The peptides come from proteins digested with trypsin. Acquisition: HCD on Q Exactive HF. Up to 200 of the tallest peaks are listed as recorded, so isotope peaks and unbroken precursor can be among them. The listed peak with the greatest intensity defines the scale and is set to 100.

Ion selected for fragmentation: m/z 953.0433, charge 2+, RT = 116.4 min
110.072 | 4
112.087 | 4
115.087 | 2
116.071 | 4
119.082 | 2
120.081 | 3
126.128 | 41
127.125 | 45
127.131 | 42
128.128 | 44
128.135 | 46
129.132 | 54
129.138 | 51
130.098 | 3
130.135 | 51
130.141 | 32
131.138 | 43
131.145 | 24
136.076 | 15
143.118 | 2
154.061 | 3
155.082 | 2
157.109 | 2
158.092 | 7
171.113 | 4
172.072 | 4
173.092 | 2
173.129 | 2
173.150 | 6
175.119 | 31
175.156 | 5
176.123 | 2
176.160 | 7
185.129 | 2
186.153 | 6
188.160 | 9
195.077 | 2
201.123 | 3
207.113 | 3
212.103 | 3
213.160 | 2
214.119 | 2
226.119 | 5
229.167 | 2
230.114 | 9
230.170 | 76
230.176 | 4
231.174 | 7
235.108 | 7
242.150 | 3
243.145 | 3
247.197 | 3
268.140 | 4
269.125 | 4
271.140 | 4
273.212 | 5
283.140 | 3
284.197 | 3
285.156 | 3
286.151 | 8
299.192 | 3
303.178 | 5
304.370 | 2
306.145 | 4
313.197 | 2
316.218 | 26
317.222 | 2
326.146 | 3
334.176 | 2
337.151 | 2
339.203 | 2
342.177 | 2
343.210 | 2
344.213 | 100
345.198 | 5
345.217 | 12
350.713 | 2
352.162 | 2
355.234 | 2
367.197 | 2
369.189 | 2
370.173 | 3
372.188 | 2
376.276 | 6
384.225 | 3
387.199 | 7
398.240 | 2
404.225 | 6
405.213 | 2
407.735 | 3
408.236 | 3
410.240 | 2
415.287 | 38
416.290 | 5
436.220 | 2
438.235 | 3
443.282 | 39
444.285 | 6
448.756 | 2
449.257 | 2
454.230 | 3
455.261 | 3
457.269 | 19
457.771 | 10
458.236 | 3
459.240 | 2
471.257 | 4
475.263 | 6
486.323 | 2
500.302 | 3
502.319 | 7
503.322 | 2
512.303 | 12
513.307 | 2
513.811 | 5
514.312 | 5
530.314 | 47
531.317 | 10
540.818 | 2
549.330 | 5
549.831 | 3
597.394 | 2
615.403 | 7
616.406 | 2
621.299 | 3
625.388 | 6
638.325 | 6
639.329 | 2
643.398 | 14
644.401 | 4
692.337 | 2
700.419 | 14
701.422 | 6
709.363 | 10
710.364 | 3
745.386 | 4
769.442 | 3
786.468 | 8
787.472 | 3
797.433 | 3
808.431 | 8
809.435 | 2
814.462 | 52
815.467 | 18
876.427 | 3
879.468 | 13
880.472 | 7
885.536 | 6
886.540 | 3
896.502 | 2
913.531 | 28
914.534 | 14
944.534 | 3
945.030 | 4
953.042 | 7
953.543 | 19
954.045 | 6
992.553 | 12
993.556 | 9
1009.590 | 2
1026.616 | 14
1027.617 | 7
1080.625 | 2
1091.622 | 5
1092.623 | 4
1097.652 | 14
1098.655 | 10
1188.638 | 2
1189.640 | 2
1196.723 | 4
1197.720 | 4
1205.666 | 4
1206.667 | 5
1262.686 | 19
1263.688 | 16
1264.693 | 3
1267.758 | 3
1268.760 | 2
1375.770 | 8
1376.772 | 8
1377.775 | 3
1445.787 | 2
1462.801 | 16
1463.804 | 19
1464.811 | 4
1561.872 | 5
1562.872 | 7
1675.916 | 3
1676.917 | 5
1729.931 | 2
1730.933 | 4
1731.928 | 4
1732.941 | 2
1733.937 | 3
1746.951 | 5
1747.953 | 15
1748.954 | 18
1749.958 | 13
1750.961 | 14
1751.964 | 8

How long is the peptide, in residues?
Length: 16 residues.

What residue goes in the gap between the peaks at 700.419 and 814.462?
Between the peaks lies a gap of 114.043, matching asparagine (N), for which the residue mass is 114.043.

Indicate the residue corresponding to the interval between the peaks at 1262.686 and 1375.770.
Delta = 113.084; match: leucine or isoleucine (L/I) (residue mass 113.084).

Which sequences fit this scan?
[TMT6plex]-NVSLGNVLAVAYATQR (prob. 99%)

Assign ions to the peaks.
112.087 = imm. R-17 | 126.128 = reporter ion | 127.125 = reporter ion | 127.131 = reporter ion | 128.128 = reporter ion | 128.135 = reporter ion | 129.132 = reporter ion | 129.138 = reporter ion | 130.135 = reporter ion | 130.141 = reporter ion | 131.138 = reporter ion | 131.145 = reporter ion | 136.076 = imm. Y | 143.118 = internal-LG-28 | 155.082 = internal-AT-18 | 157.109 = y1-18 | 158.092 = y1-17 | 171.113 = internal-LG | 172.072 = internal-GN | 173.092 = internal-AT | 173.129 = internal-SL-28 | 175.119 = y1 | 176.123 = y1+i | 185.129 = internal-LA | 201.123 = internal-SL | 207.113 = internal-AY-28 | 212.103 = internal-TQ-18 | 213.160 = internal-VL | 214.119 = internal-NV | 230.114 = internal-TQ | 230.170 = cleaved tag | 231.174 = cleaved tag+i | 235.108 = internal-AY | 242.150 = internal-AVA | 271.140 = internal-GNV | 284.197 = internal-VLA | 285.156 = internal-LGN | 286.151 = y2-17 | 303.178 = y2 | 306.145 = internal-AYA | 316.218 = a1 | 317.222 = a1+i | 334.176 = internal-VAY | 344.213 = b1 | 345.217 = b1+i | 355.234 = internal-LAVA | 372.188 = internal-SLGN | 384.225 = internal-LGNV | 387.199 = y3-17 | 398.240 = internal-NVLA | 404.225 = y3 | 405.213 = internal-AVAY | 415.287 = a2 | 416.290 = a2+i | 443.282 = b2 | 444.285 = b2+i | 458.236 = y4-17 | 459.240 = y4-17+i | 475.263 = y4 | 502.319 = a3 | 503.322 = a3+i | 512.303 = b3-18 | 513.307 = b3-18+i | 530.314 = b3 | 531.317 = b3+i | 615.403 = a4 | 616.406 = a4+i | 621.299 = y5-17 | 625.388 = b4-18 | 638.325 = y5 | 639.329 = y5+i | 643.398 = b4 | 644.401 = b4+i | 692.337 = y6-17 | 700.419 = b5 | 701.422 = b5+i | 709.363 = y6 | 710.364 = y6+i | 786.468 = a6 | 787.472 = a6+i | 797.433 = b6-17 | 808.431 = y7 | 809.435 = y7+i | 814.462 = b6 | 815.467 = b6+i | 879.468 = y8 | 880.472 = y8+i | 885.536 = a7 | 886.540 = a7+i | 896.502 = b7-17 | 913.531 = b7 | 914.534 = b7+i | 944.534 = parent-17^2 | 945.030 = parent-17^2+i | 953.042 = parent^2 | 992.553 = y9 | 993.556 = y9+i | 1009.590 = b8-17 | 1026.616 = b8 | 1027.617 = b8+i | 1080.625 = b9-17 | 1091.622 = y10 | 1092.623 = y10+i | 1097.652 = b9 | 1098.655 = b9+i | 1188.638 = y11-17 | 1189.640 = y11-17+i | 1196.723 = b10 | 1197.720 = b10+i | 1205.666 = y11 | 1206.667 = y11+i | 1262.686 = y12 | 1263.688 = y12+i | 1264.693 = y12+2i | 1267.758 = b11 | 1268.760 = b11+i | 1375.770 = y13 | 1376.772 = y13+i | 1377.775 = y13+2i | 1445.787 = y14-17 | 1462.801 = y14 | 1463.804 = y14+i | 1464.811 = y14+2i | 1561.872 = y15 | 1562.872 = y15+i

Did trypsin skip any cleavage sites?
Zero missed sites.